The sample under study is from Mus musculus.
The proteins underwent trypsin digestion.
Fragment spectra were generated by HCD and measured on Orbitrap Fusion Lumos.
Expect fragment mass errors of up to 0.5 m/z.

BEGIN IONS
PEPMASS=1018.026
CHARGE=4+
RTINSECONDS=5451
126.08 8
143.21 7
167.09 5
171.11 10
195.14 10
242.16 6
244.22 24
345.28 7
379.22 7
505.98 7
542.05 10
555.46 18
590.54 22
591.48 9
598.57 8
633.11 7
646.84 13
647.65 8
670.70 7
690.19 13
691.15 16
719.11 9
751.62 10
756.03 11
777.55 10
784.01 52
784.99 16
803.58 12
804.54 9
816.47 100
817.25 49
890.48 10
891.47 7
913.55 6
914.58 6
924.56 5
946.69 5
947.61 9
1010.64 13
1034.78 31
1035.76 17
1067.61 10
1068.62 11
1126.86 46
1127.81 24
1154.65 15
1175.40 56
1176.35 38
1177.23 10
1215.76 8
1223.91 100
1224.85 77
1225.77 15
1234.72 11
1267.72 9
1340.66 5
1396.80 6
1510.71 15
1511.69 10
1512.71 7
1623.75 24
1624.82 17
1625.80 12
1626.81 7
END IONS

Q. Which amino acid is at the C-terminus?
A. K, that is, lysine.

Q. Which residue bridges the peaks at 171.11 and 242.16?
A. The gap equals 71.05 and corresponds to alanine (A), which has a residue mass of 71.04.

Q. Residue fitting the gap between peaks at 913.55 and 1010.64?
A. Here the gap is 97.09, a match for proline (P) with its residue mass of 97.05.

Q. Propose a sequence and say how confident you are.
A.
- VAAETDFSKGLDFEIPPPSPPLNLHELSGPAEGTPLTPK (99%)

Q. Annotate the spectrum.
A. a2 at 143.21, b2 at 171.11, b3 at 242.16, y2 at 244.22, y3 at 345.28, y10++ at 505.98, y5 at 555.46, y21+++ at 719.11, y22+++ at 751.62, b14++ at 756.03, y23+++ at 784.01, y24+++ at 816.47, y9 at 913.55, y10 at 1010.64, y20++ at 1034.78, y11 at 1067.61, y22++ at 1126.86, y12 at 1154.65, y23++ at 1175.40, y24++ at 1223.91, b12 at 1234.72, y13 at 1267.72, y14 at 1396.80, b14 at 1510.71, b14 M+1 at 1511.69, b15 at 1623.75

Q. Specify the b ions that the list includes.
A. b2, b3, b12, b14 and b15.

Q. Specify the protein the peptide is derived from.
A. SRC kinase signaling inhibitor 1 (Srcin1, Q9QWI6), residues 915 to 953.

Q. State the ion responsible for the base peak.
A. m/z 816.47 is identified as y24+++, representing the last 24 residues (PPPSPPLNLHELSGPAEGTPLTPK), charge 3+.